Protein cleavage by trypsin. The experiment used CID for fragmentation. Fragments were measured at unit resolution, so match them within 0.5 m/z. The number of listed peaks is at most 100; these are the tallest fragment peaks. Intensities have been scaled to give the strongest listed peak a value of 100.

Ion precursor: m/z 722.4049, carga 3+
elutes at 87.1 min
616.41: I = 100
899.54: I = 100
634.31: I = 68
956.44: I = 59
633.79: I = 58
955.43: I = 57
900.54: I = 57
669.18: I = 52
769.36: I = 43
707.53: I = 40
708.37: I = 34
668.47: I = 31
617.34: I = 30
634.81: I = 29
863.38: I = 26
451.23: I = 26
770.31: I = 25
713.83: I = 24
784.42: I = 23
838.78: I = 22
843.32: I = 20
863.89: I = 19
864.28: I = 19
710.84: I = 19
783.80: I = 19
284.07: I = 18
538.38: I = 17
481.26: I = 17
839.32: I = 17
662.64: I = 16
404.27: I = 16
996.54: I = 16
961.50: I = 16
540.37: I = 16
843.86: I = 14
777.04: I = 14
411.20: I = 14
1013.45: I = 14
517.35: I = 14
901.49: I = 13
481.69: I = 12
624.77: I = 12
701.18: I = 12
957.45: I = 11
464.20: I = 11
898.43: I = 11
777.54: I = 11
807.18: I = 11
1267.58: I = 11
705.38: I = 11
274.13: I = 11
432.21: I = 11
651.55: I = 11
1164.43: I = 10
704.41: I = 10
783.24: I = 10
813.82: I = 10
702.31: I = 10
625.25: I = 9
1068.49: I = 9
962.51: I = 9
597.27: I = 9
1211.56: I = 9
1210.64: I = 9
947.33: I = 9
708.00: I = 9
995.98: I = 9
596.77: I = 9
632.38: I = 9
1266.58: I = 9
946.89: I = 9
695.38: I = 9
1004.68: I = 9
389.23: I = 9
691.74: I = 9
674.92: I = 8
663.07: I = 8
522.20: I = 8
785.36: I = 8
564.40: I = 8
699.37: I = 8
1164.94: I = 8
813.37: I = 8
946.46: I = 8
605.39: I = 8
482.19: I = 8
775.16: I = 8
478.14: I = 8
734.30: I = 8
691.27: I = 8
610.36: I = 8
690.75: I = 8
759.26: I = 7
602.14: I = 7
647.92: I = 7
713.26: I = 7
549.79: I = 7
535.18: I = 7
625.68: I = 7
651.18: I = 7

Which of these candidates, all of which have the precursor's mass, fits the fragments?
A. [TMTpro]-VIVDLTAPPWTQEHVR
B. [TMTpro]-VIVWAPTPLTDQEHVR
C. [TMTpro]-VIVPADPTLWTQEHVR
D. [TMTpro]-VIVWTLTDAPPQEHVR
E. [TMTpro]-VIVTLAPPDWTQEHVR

Choice C, [TMTpro]-VIVPADPTLWTQEHVR.

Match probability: 99%
Explained peaks:
| m/z | ion |
|---|---|
| 274.13 | y2 |
| 411.20 | y3 |
| 668.47 | y5 |
| 769.36 | y6 |
| 955.43 | y7 |
| 478.14 | y7++ |
| 1068.49 | y8 |
| 1266.58 | y10 |
| 634.31 | y10++ |
| 691.27 | y11++ |
| 404.27 | b1 |
| 517.35 | b2 |
| 616.41 | b3 |
| 784.42 | b5 |
| 899.54 | b6 |
| 996.54 | b7 |
| 549.79 | b8++ |
| 1210.64 | b9 |
| 813.37 | b12++ |
| 946.46 | b14++ |
| 995.98 | b15++ |
| 540.37 | y4 or b8-H2O++ |
| 617.34 | b3 M+1 |
| 770.31 | y6 M+1 |
| 785.36 | b5 M+1 |
| 900.54 | b6 M+1 |